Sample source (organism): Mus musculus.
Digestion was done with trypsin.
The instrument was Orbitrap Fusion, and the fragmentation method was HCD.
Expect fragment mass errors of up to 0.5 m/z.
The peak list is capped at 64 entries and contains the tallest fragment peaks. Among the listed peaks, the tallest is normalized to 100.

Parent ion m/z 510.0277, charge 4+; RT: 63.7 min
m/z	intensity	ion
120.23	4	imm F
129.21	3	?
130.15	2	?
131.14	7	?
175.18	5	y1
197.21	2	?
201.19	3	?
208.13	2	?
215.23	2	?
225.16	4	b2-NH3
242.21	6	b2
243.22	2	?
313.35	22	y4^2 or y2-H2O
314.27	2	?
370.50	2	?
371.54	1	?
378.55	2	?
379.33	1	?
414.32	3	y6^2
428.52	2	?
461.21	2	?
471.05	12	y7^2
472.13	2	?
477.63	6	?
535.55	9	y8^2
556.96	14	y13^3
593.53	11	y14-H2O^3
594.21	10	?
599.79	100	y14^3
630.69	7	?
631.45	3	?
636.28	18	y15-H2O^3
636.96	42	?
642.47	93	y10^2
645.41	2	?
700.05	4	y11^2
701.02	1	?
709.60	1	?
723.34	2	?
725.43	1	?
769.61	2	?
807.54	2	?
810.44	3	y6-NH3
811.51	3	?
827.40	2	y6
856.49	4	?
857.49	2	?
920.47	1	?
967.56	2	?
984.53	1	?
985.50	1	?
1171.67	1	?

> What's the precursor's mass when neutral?
2036.082 Da, the result of (m/z minus 1.00728) times 4.

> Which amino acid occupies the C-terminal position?
The residue is arginine (R).

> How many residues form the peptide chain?
Residue count: 16.

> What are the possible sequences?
{"LQQIRDTLEISDFFRR": "confident, 99%"}

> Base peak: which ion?
Assignment for m/z 599.79: y14^3, i.e. the last 14 residues (QIRDTLEISDFFRR), charge 3+.

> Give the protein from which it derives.
Inositol-trisphosphate 3-kinase A (Itpka, Q8R071), residues 375 to 390.

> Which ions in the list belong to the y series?
y1, y6, y7, y8, y10, y11, y13 and y14.